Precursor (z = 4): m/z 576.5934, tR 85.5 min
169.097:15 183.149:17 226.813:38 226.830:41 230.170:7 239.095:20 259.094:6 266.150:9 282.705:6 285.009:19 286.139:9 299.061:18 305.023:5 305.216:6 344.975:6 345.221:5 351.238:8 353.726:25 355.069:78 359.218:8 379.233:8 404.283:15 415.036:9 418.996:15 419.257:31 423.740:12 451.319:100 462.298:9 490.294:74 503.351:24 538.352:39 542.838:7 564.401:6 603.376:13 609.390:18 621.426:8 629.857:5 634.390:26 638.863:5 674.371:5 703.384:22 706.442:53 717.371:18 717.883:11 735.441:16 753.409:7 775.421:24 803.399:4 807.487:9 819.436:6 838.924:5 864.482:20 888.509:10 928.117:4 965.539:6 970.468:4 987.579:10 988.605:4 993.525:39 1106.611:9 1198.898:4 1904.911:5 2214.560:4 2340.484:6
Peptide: (tmtpro)-VVMTEELLPAPIPASK(tmtpro) - secure, 99%
PTMs: a TMTpro tag on the N-terminus and a TMTpro tag on K16 | Formula: C93[13C]14H181N19[15N]4O29S | Mass error: -1.0 ppm | Bonds covered: 12 of 15 | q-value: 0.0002 | Measured neutral mass: 2302.344 Da
Identified fragments:
ion	m/z
int(PAP)	266.150
intact tag	305.216
y4 2+	353.726
int(LPAP)	379.233
b1	404.283
y1	451.319
b2	503.351
y2	538.352
y8 2+	542.838
y3	609.390
b3	634.390
y4	706.442
b4	735.441
b5	864.482
b6	993.525
b7	1106.611

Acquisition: For digestion, trypsin was used. The instrument used was Orbitrap Fusion Lumos.